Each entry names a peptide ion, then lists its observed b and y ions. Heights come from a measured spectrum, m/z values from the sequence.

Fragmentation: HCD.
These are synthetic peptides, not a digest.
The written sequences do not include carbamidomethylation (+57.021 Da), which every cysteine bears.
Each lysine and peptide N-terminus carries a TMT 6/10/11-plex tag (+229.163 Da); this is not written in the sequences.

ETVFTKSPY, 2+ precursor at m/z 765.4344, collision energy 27
279.134 9 y2
359.213 24 b1
366.166 3 y3
460.260 17 b2
559.329 24 b3
582.855 46 b6^2
626.371 100 b7^2
674.897 3 b8^2
706.397 18 b4
723.424 13 y4
807.445 10 b5
824.472 20 y5
971.540 31 y6
1070.608 11 y7
1164.703 4 b6
1171.656 22 y8
1251.735 6 b7

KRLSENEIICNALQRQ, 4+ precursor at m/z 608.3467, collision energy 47
147.076 23 y1
248.515 1 b2^3
294.218 6 b1^2
303.178 22 y2
358.234 12 b5^3
372.268 9 b2^2
396.248 20 b6^3
428.810 3 b3^2
431.236 26 y3
439.263 26 b7^3
472.326 5 b4^2
476.957 2 b8^3
536.848 22 b5^2
544.320 25 y4
587.428 4 b1
593.869 63 b6^2
615.357 19 y5
658.390 100 b7^2
714.932 11 b8^2
729.400 17 y6
771.474 3 b9^2
889.431 17 y7
1002.515 3 y8
1315.773 3 b7

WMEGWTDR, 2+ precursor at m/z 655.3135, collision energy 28
175.119 100 y1
290.146 3 y2
391.194 3 y3
416.250 21 b1
547.290 10 b2
577.273 2 y4
634.294 38 y5
676.333 32 b3
733.354 13 b4
763.337 7 y6
894.377 14 y7
919.433 12 b5
1020.481 5 b6
1135.508 32 b7

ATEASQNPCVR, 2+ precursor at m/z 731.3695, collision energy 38
175.119 48 y1
274.187 10 y2
301.207 45 b1
402.255 18 b2
602.335 31 b4
645.314 11 y5
689.367 25 b5
773.372 6 y6
817.425 36 b6
860.404 23 y7
931.468 100 b7
1060.484 21 y9
1161.532 36 y10
1188.552 4 b9
1287.620 10 b10

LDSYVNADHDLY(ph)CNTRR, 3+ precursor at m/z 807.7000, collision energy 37
175.119 37 y1
331.220 3 y2
343.254 11 b1
458.281 21 b2
531.731 18 y7^2
545.313 15 b3
546.311 4 y4
589.245 5 y8^2
622.809 5 b9^2
657.774 31 y9^2
680.323 21 b10^2
706.341 3 y5
708.377 29 b4
715.288 4 y10^2
807.445 100 b5
858.379 4 b12^2
921.488 13 b6
949.371 7 y6
982.409 6 y15^2
992.525 6 b7
1062.455 8 y7
1107.552 26 b8
1123.991 4 b16^2
1177.482 5 y8
1314.541 3 y9
1359.638 3 b10